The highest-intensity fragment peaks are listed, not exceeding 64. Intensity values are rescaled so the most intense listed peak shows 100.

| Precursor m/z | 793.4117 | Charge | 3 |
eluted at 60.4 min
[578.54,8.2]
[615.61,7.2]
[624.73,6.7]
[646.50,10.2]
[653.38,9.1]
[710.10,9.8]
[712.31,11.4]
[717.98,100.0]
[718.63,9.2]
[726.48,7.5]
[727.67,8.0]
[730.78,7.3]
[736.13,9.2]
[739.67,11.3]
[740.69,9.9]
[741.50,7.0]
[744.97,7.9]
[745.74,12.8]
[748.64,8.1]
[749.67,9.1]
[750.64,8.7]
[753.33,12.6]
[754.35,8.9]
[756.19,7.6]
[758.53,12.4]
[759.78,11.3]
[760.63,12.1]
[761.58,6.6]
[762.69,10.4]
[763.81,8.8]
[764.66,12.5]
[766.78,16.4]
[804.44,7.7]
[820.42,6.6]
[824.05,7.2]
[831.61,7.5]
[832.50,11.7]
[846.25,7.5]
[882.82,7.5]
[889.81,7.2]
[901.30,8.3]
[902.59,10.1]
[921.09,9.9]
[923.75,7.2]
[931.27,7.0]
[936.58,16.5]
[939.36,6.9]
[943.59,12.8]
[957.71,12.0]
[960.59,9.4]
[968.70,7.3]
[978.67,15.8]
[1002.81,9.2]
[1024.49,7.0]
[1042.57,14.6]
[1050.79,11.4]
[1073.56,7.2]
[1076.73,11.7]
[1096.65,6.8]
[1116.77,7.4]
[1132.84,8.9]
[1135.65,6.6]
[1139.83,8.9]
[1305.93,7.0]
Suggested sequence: (+27.99)-HLSVILEKDELIQDAAAENNK
Certainty: 0.75
Other possibilities: HLS(+27.99)VILEKDELIQDAAAENNK (prob. 0.10)
These differ only in where the modification sits.
Protein: Golgin B1 (Golgb1, G3V6A8); Taxon: Rattus norvegicus; Measured neutral mass: 2377.213 Da
Fragment ions, assuming the first: b5 578.54 | y6 646.50 | b11++ 653.38 | b12++ 710.10 | b7 820.42 | b14++ 831.61 | y8 832.50 | y16++ 901.30 | b16++ 902.59 | y9-NH3 943.59 | y17++ 957.71 | y9 960.59 | b18++ 1002.81 | y19++ or b19-H2O++ 1050.79 | y10 1073.56 | b20++ 1116.77 | b11 1305.93

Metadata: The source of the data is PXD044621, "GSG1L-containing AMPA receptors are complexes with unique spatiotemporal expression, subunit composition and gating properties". Sample: Rattus norvegicus. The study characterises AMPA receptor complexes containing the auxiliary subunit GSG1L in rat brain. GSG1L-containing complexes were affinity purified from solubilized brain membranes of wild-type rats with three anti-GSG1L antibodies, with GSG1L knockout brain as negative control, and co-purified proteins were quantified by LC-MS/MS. Conditions of this sample: material: brain membranes; extract: affinity purified protein complexes, in-gel tryptic digest. Protease for the digest: trypsin. Instrument of acquisition: LTQ Orbitrap Elite. Fragment tolerance: 0.5 m/z.